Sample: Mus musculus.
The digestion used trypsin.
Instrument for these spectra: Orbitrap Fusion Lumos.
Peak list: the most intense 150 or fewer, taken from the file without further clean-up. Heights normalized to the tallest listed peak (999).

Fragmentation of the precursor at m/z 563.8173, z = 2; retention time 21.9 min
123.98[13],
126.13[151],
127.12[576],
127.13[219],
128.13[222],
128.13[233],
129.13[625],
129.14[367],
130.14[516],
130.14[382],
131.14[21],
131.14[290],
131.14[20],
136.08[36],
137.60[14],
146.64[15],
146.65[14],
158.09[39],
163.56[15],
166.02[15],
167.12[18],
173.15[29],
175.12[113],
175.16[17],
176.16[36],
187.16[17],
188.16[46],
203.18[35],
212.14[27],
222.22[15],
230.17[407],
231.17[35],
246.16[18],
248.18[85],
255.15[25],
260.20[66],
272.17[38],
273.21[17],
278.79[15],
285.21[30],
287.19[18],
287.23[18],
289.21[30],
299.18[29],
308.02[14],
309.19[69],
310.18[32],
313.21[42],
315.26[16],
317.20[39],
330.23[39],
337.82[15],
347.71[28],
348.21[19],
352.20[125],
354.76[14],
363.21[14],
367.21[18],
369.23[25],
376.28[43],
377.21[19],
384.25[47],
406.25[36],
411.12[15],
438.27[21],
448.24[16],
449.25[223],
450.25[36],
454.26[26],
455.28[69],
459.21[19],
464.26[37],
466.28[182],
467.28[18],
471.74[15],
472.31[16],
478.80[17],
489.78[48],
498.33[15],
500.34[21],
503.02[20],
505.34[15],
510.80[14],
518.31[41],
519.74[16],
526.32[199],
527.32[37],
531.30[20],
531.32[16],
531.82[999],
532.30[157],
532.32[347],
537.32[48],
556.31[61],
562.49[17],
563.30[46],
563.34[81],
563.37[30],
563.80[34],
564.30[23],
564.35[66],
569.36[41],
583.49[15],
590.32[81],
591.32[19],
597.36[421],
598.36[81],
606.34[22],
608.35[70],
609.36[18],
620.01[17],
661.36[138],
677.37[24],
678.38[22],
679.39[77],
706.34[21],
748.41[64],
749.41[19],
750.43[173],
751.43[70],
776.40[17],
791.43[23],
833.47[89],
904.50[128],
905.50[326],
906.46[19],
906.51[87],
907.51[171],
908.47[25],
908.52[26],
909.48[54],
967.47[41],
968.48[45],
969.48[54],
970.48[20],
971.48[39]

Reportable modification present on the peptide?
Yes. The peptide carries the following: a TMT 6/10/11-plex tag on the N-terminus and oxidation on M1.

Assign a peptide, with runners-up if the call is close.
[TMT6plex]-M[Oxidation]AAAAPPPR
Certainty: firm

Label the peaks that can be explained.
reporter ion = 126.13 | reporter ion = 127.12 | reporter ion = 127.13 | reporter ion = 128.13 | reporter ion = 128.13 | reporter ion = 129.13 | reporter ion = 129.14 | reporter ion = 130.14 | reporter ion = 130.14 | reporter ion = 131.14 | reporter ion = 131.14 | reporter ion = 131.14 | y1-NH3 = 158.09 | y1 = 175.12 | whole tag = 230.17 | whole tag M+1 = 231.17 | y2-NH3 = 255.15 | y2 = 272.17 | y3-NH3 = 352.20 | y8-NH3^2+ = 367.21 | y3 = 369.23 | b1 = 377.21 | b2-CH4SO = 384.25 | b2 = 448.24 | y4-NH3 = 449.25 | y4-NH3 M+1 = 450.25 | b3-CH4SO = 455.28 | y4 = 466.28 | y4 M+1 = 467.28 | b4-CH4SO = 526.32 | b4-CH4SO M+1 = 527.32 | precursor-CH4SO^2+ = 531.82 | precursor-CH4SO^2+ M+1 = 532.32 | y5 = 537.32 | b4 = 590.32 | b4 M+1 = 591.32 | b5-CH4SO = 597.36 | b5-CH4SO M+1 = 598.36 | y6 = 608.35 | y6 M+1 = 609.36 | b5 = 661.36 | y7 = 679.39 | y8 = 750.43 | y8 M+1 = 751.43

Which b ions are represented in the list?
b1, b2, b4 and b5.

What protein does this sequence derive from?
Periaxin (Prx, O55103), residues 207 to 215.